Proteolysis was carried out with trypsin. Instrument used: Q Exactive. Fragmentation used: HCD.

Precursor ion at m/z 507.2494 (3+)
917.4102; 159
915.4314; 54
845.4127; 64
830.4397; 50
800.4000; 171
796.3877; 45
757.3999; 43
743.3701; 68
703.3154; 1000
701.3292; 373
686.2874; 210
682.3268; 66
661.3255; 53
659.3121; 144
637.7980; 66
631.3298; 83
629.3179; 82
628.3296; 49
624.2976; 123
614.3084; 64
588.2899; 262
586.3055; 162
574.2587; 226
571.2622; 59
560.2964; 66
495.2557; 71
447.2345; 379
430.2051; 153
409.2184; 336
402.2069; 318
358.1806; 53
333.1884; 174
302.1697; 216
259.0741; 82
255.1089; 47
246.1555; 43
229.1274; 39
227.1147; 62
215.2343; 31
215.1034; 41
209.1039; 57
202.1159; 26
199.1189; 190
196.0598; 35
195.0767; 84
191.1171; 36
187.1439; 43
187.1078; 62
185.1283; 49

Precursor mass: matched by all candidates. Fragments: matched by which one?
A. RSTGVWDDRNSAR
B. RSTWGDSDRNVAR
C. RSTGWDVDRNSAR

(C)
Matched b and y ions by option: 9 for A, 6 for B and 11 for C.

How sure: secure
Peaks accounted for:
187.1078	int DV-CO
215.1034	int DV
227.1147	b2-NH3
229.1274	y2-NH3
246.1555	y2
302.1697	y5 2+
333.1884	y3
358.1806	int RNS
402.2069	b4
409.2184	y7 2+
430.2051	y4-NH3
447.2345	y4
560.2964	a5
571.2622	b5-NH3
586.3055	y5-NH3
588.2899	b5
637.7980	b11 2+
682.3268	y12 2+
686.2874	b6-NH3
701.3292	y6-NH3
703.3154	b6
800.4000	y7-NH3
915.4314	y8-NH3
917.4102	b8